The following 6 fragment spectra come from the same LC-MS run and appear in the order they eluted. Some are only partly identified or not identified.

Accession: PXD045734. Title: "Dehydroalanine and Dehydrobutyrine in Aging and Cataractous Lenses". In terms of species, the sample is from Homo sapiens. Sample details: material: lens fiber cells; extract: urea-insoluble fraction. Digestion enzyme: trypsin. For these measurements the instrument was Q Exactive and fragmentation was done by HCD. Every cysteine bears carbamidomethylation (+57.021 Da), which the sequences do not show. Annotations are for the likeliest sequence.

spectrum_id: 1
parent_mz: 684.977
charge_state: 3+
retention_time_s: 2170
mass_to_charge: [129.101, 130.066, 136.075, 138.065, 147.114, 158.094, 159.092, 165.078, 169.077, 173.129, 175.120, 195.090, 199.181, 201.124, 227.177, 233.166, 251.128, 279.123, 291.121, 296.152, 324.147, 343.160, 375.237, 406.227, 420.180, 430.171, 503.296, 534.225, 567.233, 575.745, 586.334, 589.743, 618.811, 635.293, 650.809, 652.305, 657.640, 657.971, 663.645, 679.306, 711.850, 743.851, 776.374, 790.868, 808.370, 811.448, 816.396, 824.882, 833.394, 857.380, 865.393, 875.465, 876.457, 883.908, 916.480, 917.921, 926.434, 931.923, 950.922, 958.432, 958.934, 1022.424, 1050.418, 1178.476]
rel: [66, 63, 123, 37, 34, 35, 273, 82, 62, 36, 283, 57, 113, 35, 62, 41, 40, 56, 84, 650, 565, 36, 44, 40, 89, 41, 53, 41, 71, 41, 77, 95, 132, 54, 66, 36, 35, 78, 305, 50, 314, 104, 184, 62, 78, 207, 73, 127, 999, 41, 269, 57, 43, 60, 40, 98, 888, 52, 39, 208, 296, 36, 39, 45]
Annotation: none made
Sequence: no confident match

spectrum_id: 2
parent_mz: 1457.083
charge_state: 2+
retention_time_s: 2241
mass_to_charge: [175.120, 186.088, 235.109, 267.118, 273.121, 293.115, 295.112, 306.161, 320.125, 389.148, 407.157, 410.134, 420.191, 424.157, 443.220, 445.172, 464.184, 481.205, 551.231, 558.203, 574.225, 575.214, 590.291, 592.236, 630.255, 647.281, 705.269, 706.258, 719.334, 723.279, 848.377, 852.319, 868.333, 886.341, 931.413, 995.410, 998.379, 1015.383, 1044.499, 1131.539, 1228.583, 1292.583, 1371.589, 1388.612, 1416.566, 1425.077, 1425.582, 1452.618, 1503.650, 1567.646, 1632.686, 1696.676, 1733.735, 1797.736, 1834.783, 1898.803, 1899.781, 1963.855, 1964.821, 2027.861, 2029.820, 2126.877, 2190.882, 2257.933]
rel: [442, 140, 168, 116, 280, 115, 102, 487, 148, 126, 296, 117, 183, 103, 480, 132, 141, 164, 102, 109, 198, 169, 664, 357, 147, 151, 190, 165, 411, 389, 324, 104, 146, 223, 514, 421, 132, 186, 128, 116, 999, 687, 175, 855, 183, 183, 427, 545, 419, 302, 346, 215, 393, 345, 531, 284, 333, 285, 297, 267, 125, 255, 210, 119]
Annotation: 175.120 y1 +R; 306.161 y2 +M; 443.220 y3 +H; 590.291 y4 +F; 719.334 y5 +Q[Deamidated]; 848.377 y6 +E; 995.410 y7 +M[Oxidation]; 1292.583 y10 +PSI; 1452.618 y11 +C; 1567.646 y12 +D; 1696.676 y13 +E; 1797.736 y14 +T; 1898.803 y15 +T; 2190.882 y17 +YE; 320.125 b3 +GDF; 407.157 b4 +S; 464.184 b5 +G; 592.236 b6 +Q; 723.279 b7 +M; 886.341 b8 +Y; 1015.383 b9 +E; 931.413 y7-CH4SO; 1044.499 y8-CH4SO; 1228.583 y10-CH4SO; 1388.612 y11-CH4SO; 1503.650 y12-CH4SO; 1632.686 y13-CH4SO; 1733.735 y14-CH4SO; 1834.783 y15-CH4SO; 2126.877 y17-CH4SO; 2257.933 y18-CH4SO; 389.148 b4-H2O; 574.225 b6-H2O; 575.214 b6-NH3; 705.269 b7-H2O; 706.258 b7-NH3; 868.333 b8-H2O; 998.379 b9-NH3; 1425.077 p-CH4SO++; 186.088 internal-GQ; 235.109 internal-FS; 267.118 internal-MY-CO; 273.121 internal-SGQ; 293.115 internal-YE; 295.112 internal-MY; 420.191 internal-FSGQ; 424.157 internal-MYE; 1425.582 p-CH4SO++ 13C
Sequence: GDFSGQMYETTEDCPSIM[Oxidation]EQ[Deamidated]FHMR
Confidence: 0.98
Runners-up: none in contention
Mods: oxidation on M18 and deamidation on Q20
Calculated monoisotopic mass: 2912.1398 Da

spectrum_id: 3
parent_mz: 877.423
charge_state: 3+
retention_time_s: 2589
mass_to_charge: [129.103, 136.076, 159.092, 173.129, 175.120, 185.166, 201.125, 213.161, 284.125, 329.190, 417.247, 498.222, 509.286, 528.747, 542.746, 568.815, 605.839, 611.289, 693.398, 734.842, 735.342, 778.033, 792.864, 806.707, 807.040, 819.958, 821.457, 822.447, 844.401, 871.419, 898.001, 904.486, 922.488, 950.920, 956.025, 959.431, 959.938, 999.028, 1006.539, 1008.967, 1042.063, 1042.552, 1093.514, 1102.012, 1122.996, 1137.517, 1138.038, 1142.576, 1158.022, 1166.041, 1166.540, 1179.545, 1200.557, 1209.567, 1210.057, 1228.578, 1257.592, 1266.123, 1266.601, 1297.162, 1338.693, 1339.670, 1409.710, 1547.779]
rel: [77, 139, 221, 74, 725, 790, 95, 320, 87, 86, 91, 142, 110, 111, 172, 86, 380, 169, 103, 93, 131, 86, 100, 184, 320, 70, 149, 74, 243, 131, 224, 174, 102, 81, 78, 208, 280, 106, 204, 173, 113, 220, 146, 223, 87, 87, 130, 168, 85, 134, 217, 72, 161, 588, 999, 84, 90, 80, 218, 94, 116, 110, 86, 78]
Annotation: 175.120 y1 +R; 417.247 y3 +LE; 693.398 y5 +YI; 821.457 y6 +Q; 1006.539 y8 +GQ; 1338.693 y11 +GFQ; 1409.710 y12 +A; 959.431 y16++; 1008.967 y17++ +V; 1102.012 y18++ +W; 1137.517 y19++ +A; 1166.041 y20++ +G; 1209.567 y21++ +S; 806.707 y21+++; 844.401 y22+++ +L; 213.161 b2 +VL; 1228.578 b22++; 950.920 y16-NH3++; 1200.557 y21-H2O++; 1257.592 y22-NH3++; 185.166 a2; 871.419 p-H2O+++; 173.129 internal-LS-CO; 201.125 internal-LS; 136.076 Imm-Y; 159.092 Imm-W; 807.040 y21+++ 13C; 959.938 y16++ 13C; 1166.540 y20++ 13C
Sequence: VLSGAWVGFEHAGFQGQQYILER with a calcium ion in place of two protons (+37.947 Da) (unlocalised)
Confidence: 0.90
Runners-up: none in contention

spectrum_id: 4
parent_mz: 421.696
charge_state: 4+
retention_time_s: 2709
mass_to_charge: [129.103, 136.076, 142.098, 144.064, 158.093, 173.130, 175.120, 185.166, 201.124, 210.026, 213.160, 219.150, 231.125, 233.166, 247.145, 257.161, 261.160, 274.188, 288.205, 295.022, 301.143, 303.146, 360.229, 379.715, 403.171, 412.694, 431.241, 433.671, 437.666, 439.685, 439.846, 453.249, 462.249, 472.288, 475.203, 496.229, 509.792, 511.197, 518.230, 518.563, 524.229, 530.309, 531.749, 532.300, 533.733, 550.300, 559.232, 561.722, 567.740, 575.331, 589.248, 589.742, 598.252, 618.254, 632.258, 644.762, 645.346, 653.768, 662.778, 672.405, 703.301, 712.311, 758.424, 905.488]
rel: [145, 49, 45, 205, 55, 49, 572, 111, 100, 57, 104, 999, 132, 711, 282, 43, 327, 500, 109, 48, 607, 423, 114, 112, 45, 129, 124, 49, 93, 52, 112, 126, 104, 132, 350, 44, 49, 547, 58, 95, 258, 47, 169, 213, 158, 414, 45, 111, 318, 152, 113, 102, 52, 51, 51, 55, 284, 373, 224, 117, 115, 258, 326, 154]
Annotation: 175.120 y1 +R; 274.188 y2 +V; 550.300 y4 +EF; 433.671 y6++ +YD[Cation:Ca]; 533.733 y8++ +SI; 598.252 y9++ +E; 662.778 y10++ +E; 712.311 y11++ +V; 261.160 b2 +IF; 360.229 b3 +V; 158.093 y1-NH3; 257.161 y2-NH3; 589.248 y9-H2O++; 589.742 y9-NH3++; 653.768 y10-H2O++; 703.301 y11-H2O++; 233.166 a2; 136.076 Imm-Y
Sequence: IFVEESIYDEFVR with a calcium ion in place of two protons (+37.947 Da) (unlocalised)
Confidence: 0.90
Runners-up: none in contention

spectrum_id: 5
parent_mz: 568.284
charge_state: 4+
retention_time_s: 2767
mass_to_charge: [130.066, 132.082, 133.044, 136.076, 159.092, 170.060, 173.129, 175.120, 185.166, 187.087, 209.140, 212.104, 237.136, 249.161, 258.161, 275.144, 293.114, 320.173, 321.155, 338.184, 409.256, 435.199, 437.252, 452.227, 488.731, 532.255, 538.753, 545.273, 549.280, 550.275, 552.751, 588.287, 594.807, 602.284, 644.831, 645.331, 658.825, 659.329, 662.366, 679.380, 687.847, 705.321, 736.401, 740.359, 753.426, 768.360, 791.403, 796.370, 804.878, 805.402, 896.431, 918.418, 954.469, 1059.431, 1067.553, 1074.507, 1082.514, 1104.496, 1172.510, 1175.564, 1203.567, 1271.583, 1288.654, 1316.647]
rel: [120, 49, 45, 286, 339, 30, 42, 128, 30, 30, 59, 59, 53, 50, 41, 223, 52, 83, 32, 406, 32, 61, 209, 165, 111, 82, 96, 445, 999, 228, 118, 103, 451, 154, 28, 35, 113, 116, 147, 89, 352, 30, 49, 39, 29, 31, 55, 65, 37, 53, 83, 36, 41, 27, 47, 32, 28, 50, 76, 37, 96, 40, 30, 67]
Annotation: none made
Sequence: no peptide assigned

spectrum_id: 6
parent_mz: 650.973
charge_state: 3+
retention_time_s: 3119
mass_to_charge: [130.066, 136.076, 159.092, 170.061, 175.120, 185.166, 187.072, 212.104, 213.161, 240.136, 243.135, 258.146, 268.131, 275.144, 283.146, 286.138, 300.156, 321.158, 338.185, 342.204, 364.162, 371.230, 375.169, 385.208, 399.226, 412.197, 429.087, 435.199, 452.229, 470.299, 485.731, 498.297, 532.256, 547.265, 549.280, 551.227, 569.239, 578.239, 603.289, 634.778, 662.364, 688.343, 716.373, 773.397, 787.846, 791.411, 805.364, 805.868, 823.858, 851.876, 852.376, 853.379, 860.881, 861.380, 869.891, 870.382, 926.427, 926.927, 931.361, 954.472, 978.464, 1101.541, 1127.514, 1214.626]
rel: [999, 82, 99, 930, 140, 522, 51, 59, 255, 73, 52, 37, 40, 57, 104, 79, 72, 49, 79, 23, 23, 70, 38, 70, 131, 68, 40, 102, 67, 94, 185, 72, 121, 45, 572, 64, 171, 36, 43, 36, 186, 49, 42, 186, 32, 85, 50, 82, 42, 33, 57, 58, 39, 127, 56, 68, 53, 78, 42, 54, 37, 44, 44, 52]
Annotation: none made
Sequence: unidentified